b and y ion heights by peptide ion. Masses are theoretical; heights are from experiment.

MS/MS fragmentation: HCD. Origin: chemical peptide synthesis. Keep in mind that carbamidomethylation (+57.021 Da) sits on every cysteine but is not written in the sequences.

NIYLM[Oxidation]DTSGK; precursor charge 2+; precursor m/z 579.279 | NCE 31
147.1128,68 y1
204.1343,15 y2
228.1343,46 b2
291.1663,12 y3
391.1976,17 b3
392.2140,12 y4
504.2816,3 b4
507.2409,14 y5
522.2575,11 y9++
651.3171,1 b5
654.2763,29 y6
767.3604,41 y7
930.4237,100 y8

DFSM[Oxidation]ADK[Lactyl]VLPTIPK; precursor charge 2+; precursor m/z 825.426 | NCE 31
147.1128,27 y1
244.1656,100 y2
263.1026,12 b2
350.1347,8 b3
357.2496,3 y3
458.2973,2 y4
497.1701,2 b4
548.2550,3 b9++
555.3501,40 y5
568.2072,4 b5
647.3052,1 b11++
668.4341,16 y6
683.2341,3 b6
694.3787,1 y12++
703.8472,2 b12++
767.5026,9 y7
883.3502,5 b7
967.6187,6 y8
982.4186,10 b8
1082.6456,13 y9
1095.5027,4 b9
1153.6827,10 y10
1300.7181,1 y11
1387.7501,1 y12
1406.6871,2 b12

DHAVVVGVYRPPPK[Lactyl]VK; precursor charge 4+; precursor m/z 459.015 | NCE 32
127.0502,1 b2++
147.1128,12 y1
246.1812,7 y2
253.0931,13 b2
261.6372,1 b5++
272.1787,1 y4++
311.1714,1 b6++
324.1302,29 b3
339.6821,1 b7++
369.2314,2 y6++
385.9010,1 y9+++
423.1987,52 b4
437.9310,1 y11+++
446.2973,2 y3
447.2820,2 y7++
463.2542,1 b13+++
522.2671,49 b5
528.8137,32 y8++
543.3501,5 y4
548.7985,2 b10++
578.3478,10 y9++
597.3250,1 b11++
606.8586,100 y10++
621.3355,3 b6
640.4028,2 y5
656.3928,16 y11++
678.3569,4 b7
694.3777,1 b13++
705.9270,1 y12++
737.4556,12 y6
777.4254,1 b8
893.5567,1 y7
1056.6200,1 y8

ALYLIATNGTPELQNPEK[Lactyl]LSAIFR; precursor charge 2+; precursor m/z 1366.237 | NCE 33
175.1190,20 y1
185.1284,11 b2
322.1874,13 y2
348.1918,83 b3
461.2758,55 b4
506.3085,15 y4
574.3599,16 b5
593.3406,24 y5
706.4246,19 y6
906.5407,16 y7
1132.6361,52 y9
1246.6790,22 y10
1374.7375,11 y11
1713.9170,100 y14
1871.9862,26 y16

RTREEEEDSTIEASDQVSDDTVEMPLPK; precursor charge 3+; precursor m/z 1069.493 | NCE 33
147.1128,20 y1
244.1656,100 y2
454.3024,17 y4
523.2309,30 b8++
673.8127,15 b11++
738.3340,15 b12++
874.8821,30 b15++
938.9114,18 b16++
1045.4545,14 b8
1089.4751,29 b19++
1146.9885,26 b20++
1197.5125,19 b21++
1231.5875,18 y11
1311.5679,28 b23++
1377.0881,43 b24++
1425.6145,14 b25++
1482.1566,37 b26++

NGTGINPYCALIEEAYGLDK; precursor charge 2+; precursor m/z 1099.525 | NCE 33
147.1128,14 y1
172.0717,7 b2
262.1397,23 y2
375.2238,10 y3
432.2453,41 y4
443.2249,5 b5
595.3086,37 y5
666.3457,41 y6
795.3883,35 y7
821.3951,15 y14++
878.4166,4 y15++
924.4309,65 y8
1037.5150,51 y9
1150.5990,33 y10
1221.6361,39 y11
1381.6667,51 y12
1544.7301,18 y13
1641.7828,100 y14
1755.8258,23 y15

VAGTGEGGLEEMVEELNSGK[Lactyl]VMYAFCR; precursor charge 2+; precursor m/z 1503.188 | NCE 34
171.1128,30 b2
175.1190,100 y1
228.1343,32 b3
329.1819,14 b4
515.2460,30 b6
742.3730,18 b9
871.4156,30 b10
1203.5649,37 y9
1416.1322,29 b26++